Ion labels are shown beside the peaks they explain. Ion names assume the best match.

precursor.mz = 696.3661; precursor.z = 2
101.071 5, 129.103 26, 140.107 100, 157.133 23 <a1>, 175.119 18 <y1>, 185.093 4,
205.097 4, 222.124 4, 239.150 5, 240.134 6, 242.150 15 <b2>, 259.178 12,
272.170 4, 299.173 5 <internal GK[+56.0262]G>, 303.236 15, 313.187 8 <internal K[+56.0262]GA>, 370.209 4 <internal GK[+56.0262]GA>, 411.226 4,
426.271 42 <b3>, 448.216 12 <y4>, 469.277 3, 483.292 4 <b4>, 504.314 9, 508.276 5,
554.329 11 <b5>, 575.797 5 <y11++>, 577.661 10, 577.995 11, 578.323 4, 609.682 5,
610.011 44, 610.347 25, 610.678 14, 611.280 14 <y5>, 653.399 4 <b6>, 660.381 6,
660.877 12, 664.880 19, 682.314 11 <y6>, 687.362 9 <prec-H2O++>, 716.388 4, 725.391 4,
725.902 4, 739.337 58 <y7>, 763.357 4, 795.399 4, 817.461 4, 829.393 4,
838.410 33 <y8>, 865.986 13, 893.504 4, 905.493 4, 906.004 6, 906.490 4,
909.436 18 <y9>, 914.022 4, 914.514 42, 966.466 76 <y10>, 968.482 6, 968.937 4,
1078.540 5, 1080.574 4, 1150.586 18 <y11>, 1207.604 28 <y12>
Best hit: K[+56.0262]GK[+56.0262]GAVGAYGSER (good, 90%)
Formula: C60H98N18O20; Error: -2.0 ppm; Intensity explained: 46%; Bonds covered: 10 of 12; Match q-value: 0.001; Organism: Homo sapiens; Measured neutral mass: 1390.718 Da

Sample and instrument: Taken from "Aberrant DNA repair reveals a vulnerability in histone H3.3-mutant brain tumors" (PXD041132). Taxon: Homo sapiens. Sample details: strain: U2OS; material: cells (histone gel bands from total extract). Digestion enzyme: trypsin. Tandem mass spectra were obtained on Q Exactive HF by means of HCD fragmentation.